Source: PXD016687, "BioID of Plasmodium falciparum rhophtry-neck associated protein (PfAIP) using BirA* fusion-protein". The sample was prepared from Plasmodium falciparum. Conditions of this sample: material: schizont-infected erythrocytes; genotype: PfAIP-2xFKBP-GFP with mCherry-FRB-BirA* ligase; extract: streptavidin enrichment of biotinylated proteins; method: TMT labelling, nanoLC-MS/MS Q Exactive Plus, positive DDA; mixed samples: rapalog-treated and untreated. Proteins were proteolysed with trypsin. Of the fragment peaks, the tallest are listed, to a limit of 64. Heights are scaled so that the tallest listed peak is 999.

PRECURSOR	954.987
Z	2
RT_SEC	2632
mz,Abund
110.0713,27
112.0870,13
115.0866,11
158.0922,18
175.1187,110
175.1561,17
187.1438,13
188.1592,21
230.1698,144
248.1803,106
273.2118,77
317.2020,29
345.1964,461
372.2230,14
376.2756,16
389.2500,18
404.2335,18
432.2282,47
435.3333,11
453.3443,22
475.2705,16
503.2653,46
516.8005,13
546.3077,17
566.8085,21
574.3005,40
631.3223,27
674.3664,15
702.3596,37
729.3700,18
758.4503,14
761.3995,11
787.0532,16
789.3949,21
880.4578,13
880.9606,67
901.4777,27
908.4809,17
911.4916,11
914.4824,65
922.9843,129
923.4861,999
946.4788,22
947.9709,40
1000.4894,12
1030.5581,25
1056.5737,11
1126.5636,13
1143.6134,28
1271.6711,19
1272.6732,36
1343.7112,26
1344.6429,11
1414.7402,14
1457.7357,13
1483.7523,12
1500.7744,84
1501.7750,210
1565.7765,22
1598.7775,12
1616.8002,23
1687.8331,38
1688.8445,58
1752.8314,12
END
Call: (tmt)-N(deam)SAAGASM(ox)QSAANITLR - 0.99
Monoisotopic mass: 1907.9574 Da
Explained intensity: 40%
Backbone bonds with an ion: 10 of 16
Measured neutral mass: 1907.959 Da
Stretches of unproven order: M8-S10, A11-I14, T15-L16
Explained peaks:
345.20 b1
230.17 intact tag
922.98 p-CH4SO^2
175.12 y1
1500.77 y16-CH4SO
432.23 b2
503.27 b3
574.30 b4
702.36 b6
317.20 a1
1143.61 y11-CH4SO
631.32 b5
946.48 p-NH3^2
789.39 b7
1271.67 y13-CH4SO
404.23 a2
158.09 y1-NH3
389.25 y3
546.31 a4
475.27 a3
674.37 a6
372.22 y3-NH3
758.45 y7
112.09 immonium R-NH3
1000.49 b9-CH4SO
1056.57 y10-CH4SO
761.40 a7